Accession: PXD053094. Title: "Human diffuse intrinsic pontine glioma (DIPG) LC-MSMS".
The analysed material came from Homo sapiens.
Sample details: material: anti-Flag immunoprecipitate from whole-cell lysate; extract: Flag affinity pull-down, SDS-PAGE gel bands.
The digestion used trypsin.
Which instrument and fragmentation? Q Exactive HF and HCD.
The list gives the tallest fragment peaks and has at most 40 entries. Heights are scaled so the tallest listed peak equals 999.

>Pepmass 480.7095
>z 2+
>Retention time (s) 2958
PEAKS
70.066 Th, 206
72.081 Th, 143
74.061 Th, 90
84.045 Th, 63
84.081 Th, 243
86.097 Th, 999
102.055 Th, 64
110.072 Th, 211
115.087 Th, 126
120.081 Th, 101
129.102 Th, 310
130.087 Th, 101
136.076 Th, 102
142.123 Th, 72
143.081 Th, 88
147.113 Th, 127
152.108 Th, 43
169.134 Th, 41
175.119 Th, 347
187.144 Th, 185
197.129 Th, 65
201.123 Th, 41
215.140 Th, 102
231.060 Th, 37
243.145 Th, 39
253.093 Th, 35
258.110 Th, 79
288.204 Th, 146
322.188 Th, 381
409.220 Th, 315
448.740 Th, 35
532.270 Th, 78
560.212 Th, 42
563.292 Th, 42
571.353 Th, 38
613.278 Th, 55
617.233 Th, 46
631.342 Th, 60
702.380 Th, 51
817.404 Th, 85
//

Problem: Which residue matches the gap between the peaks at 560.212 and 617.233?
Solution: It works out to 57.021, which fits glycine (G) (residue mass 57.021).

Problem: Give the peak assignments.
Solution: 175.119 [y1], 322.188 [y2], 409.220 [y3], 560.212 [y4], 617.233 [y5], 215.140 [b2], 197.129 [b2-H2O], 187.144 [a2], 74.061 [imm T], 84.045 [imm E-H2O], 86.097 [imm L/I], 102.055 [imm E], 120.081 [imm F]

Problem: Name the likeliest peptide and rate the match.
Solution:
  LTEGC(triox)SFR: fairly high, 90%

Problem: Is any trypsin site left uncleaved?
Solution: Count: 0.

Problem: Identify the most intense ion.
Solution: The m/z 86.097 peak is imm L/I, meaning the immonium ion of leucine or isoleucine.

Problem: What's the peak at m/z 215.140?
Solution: The peak at m/z 215.140 is assigned to b2, which represents the first 2 residues (LT), charge 1+.

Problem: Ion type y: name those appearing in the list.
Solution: y1, y2, y3, y4 and y5.